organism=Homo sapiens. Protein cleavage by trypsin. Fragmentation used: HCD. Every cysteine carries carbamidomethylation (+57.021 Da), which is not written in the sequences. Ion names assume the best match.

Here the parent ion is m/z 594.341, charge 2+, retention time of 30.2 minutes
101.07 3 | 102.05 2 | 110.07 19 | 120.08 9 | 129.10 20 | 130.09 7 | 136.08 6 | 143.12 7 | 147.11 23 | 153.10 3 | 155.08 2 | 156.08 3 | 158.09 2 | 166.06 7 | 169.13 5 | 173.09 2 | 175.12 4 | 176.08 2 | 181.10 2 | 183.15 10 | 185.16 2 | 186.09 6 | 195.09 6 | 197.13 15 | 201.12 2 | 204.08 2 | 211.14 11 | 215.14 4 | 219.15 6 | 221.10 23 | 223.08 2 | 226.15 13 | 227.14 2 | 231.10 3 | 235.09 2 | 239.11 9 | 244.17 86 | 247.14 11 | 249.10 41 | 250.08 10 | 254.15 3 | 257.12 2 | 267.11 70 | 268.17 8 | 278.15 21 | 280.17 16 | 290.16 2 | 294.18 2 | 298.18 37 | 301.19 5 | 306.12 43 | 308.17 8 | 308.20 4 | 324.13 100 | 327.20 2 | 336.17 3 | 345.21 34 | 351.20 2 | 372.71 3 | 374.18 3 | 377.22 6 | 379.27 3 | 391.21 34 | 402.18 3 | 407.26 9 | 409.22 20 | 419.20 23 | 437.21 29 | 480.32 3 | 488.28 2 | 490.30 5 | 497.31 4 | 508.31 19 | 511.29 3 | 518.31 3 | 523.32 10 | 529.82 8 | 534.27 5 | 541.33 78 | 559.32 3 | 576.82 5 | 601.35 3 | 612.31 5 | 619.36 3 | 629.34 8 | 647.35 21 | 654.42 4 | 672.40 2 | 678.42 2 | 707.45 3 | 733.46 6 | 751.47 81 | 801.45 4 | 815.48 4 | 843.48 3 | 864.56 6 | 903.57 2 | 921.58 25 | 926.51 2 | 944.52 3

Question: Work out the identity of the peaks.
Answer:
| m/z | ion |
|---|---|
| 147.11 | y1 +K |
| 244.17 | y2 +P |
| 345.21 | y3 +T |
| 541.33 | y5 +PV |
| 654.42 | y6 +I |
| 751.47 | y7 +P |
| 864.56 | y8 +I |
| 921.58 | y9 +G |
| 529.82 | y10²⁺ +H |
| 267.11 | b2 +Q[Deamidated]H |
| 324.13 | b3 +G |
| 437.21 | b4 +I |
| 534.27 | b5 +P |
| 647.35 | b6 +I |
| 372.71 | b7²⁺ +P |
| 843.48 | b8 +V |
| 944.52 | b9 +T |
| 129.10 | y1-H2O |
| 130.09 | y1-NH3 |
| 226.15 | y2-H2O |
| 227.14 | y2-NH3 |
| 327.20 | y3-H2O |
| 523.32 | y5-H2O |
| 733.46 | y7-H2O |
| 903.57 | y9-H2O |
| 249.10 | b2-H2O |
| 250.08 | b2-NH3 |
| 306.12 | b3-H2O |
| 419.20 | b4-H2O |
| 629.34 | b6-H2O |
| 926.51 | b9-H2O |
| 102.05 | a1 |
| 239.11 | a2 |
| 409.22 | a4 |
| 619.36 | a6 |
| 815.48 | a8 |
| 169.13 | int. PV-CO |
| 183.15 | int. IP-CO |
| 195.09 | int. HG |
| 197.13 | int. PV |
| 201.12 | int. VT |
| 211.14 | int. IP |
| 268.17 | int. GIP |
| 280.17 | int. PVT-H2O |
| 298.18 | int. PVT |
| 308.17 | int. HGI |
| 308.20 | int. PIP |
| 407.26 | int. PIPV |
| 508.31 | int. PIPVT |
| 110.07 | immonium H |

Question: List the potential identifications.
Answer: Q[Deamidated]HGIPIPVTPK
Confidence: 99%
Other contenders: none in contention